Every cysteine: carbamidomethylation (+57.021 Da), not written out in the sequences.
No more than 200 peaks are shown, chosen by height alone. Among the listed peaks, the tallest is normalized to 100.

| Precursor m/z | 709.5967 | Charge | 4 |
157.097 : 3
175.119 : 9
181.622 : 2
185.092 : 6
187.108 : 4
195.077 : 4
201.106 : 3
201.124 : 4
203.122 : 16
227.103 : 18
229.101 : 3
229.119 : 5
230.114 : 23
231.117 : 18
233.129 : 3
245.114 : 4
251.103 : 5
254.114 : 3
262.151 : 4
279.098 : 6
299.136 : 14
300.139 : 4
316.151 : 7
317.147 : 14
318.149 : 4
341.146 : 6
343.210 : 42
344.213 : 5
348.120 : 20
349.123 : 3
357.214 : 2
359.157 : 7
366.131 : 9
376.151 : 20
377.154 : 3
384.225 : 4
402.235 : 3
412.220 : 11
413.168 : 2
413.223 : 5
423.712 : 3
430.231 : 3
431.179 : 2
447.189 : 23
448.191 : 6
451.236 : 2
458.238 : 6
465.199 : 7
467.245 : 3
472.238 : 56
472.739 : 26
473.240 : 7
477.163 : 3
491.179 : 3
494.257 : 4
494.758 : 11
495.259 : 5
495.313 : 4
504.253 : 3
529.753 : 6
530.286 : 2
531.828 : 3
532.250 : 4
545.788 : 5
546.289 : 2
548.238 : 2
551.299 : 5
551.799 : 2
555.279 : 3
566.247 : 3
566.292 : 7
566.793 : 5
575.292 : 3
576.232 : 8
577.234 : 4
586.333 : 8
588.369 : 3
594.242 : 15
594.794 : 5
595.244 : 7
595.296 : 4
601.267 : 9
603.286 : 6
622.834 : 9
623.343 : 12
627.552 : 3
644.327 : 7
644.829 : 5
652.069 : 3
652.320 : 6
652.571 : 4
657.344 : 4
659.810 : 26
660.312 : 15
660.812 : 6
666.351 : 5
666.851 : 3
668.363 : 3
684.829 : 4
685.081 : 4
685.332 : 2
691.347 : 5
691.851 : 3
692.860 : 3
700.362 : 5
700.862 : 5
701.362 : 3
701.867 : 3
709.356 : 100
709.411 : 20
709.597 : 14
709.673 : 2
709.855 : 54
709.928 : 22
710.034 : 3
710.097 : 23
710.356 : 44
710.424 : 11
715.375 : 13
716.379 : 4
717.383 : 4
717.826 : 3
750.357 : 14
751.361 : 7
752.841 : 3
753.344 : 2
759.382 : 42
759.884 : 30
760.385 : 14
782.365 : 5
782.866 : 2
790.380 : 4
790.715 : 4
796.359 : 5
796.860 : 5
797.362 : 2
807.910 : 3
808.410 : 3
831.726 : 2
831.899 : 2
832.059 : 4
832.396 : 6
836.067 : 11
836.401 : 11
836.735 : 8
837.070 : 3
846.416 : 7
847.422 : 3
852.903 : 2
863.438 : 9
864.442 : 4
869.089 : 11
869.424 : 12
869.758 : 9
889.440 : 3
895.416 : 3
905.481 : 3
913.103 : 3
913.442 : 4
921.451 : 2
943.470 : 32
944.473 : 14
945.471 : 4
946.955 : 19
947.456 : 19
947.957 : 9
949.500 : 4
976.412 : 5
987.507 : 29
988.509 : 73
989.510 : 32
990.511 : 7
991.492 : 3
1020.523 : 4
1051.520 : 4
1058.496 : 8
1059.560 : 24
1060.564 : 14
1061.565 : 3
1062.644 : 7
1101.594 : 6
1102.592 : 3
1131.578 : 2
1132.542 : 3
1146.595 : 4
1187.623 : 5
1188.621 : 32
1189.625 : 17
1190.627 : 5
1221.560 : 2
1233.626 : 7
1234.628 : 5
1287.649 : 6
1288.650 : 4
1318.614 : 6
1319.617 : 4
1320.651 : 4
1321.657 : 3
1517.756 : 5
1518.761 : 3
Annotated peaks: y8^2+ 472.238, y3 343.210, b14^2+ 759.382, y8 943.470, b14^2+ isotope 759.884, y8^2+ isotope 472.739, y11^2+ 659.810, int ADPY 447.189, int DPY 376.151, b17^2+ isotope 947.456, b17^2+ 946.955, a2 203.122, y11^2+ isotope 660.312, precursor^4+ 709.597, y8 isotope 944.473, b14^2+ 2nd isotope 760.385, y6 715.375, b5 623.343, y23^3+ isotope 869.424, y22^3+ isotope 836.401, y23^3+ 869.089, int KDPA 412.220, y22^3+ 836.067, y23^3+ 2nd isotope 869.758, int PMEKD 601.267, b17^2+ 2nd isotope 947.957, y1 175.119, b11^2+ 622.834, y22^3+ 2nd isotope 836.735, y5 586.333, y9 1058.496, y8^2+ 2nd isotope 473.240, y7 846.416, b10^2+ 566.292, y11^2+ 2nd isotope 660.812, b22^3+ 2nd isotope 832.396, int ADPY isotope 448.191, y9^2+ 529.753, y23^4+ isotope 652.320, y11 1318.614, y4 458.238, y14^2+ 796.359, y3 isotope 344.213, b14 1517.756, int KDPA isotope 413.223, y14^2+ isotope 796.860, b12^2+ 666.351, b10^2+ isotope 566.793, y21^3+ isotope 790.715, b12-H2O^2+ 657.344, y21^3+ 790.380, y24^4+ 684.829, y6 isotope 716.379, y11 isotope 1319.617, y24^4+ isotope 685.081, b22^3+ isotope 832.059, y23^4+ 2nd isotope 652.571, y8 2nd isotope 945.471, b13-H2O^2+ 692.860, b4 467.245, y23^4+ 652.069, b12^2+ isotope 666.851, int DPY isotope 377.154, b15^2+ 807.910, b14 isotope 1518.761, y7 isotope 847.422, b8 905.481, y7^2+ 423.712, b15^2+ isotope 808.410, y22^3+ 3rd isotope 837.070, b16^2+ 889.440, int DPYD 491.179, y13^2+ 752.841, y14^2+ 2nd isotope 797.362, y10 1221.560, y24^4+ 2nd isotope 685.332, y15^2+ 852.903, b22^3+ 831.726, b10 1131.578, y13^2+ isotope 753.344
Candidate peptides:
* VMVHRPQGPELSADPYDPMEKDPAR (confidence 0.99)
PTMs: none | Calculated mass: 2834.3480 Da | Explained intensity: 42% | Order not shown by the fragments: P6-G8, P9-E10, A13-D14, P23-A24

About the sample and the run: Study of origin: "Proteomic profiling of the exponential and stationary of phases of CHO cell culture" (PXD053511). Taxon: Cricetulus griseus. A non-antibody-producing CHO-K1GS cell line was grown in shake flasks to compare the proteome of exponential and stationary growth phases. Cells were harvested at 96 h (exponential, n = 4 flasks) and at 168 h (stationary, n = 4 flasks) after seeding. The sample: strain: CHO-K1GS (non-antibody producing); material: cell pellet; medium: CD FortiCHO with 4 mM L-glutamine; treatment: cycloheximide before harvest; dose: 100 µg/ml for 5 min; time: 96 h (exponential phase). Digestion was done with trypsin. Recorded with HCD fragmentation (instrument: Orbitrap Eclipse).